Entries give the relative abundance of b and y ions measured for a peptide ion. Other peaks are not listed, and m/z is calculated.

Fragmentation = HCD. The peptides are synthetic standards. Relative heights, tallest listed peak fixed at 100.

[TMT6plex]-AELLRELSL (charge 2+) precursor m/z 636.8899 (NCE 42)
- 132.102,19 y1+
- 219.134,47 y2+
- 301.207,31 b1+
- 332.218,2 y3+
- 406.763,49 b5++
- 430.250,71 b2+
- 471.285,33 b6++
- 527.827,13 b7++
- 543.334,100 b3+
- 571.343,19 b8++
- 617.362,10 y5+
- 656.418,42 b4+
- 730.446,12 y6+
- 843.530,16 y7+
- 941.562,1 b6+
- 972.572,10 y8+

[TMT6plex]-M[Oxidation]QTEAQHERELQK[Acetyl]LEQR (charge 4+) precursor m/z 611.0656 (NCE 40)
- 175.119,57 y1+
- 303.178,100 y2+
- 377.206,32 b1+
- 432.220,47 y3+
- 495.903,7 b10+++
- 503.271,21 y11+++
- 505.264,21 b2+
- 545.304,61 y4+
- 606.312,14 b3+
- 621.352,27 y9++
- 685.873,44 y10++
- 715.410,45 y5+
- 735.354,24 b4+
- 754.402,82 y11++
- 806.392,13 b5+
- 818.432,22 y12++
- 843.468,19 y6+
- 853.950,47 y13++
- 918.472,9 y14++
- 956.552,10 y7+
- 1085.595,15 y8+

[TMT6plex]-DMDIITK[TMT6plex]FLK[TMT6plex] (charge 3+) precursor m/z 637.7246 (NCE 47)
- 345.197,43 b1+
- 376.276,36 y1+
- 476.238,10 b2+
- 489.360,16 y2+
- 497.347,2 y4++
- 547.871,4 y5++
- 591.265,100 b3+
- 604.413,3 y6++
- 636.428,18 y3+
- 660.955,3 y7++
- 704.349,27 b4+
- 711.907,2 b8++
- 768.449,1 b9++
- 817.433,12 b5+
- 918.480,4 b6+
- 1094.734,2 y5+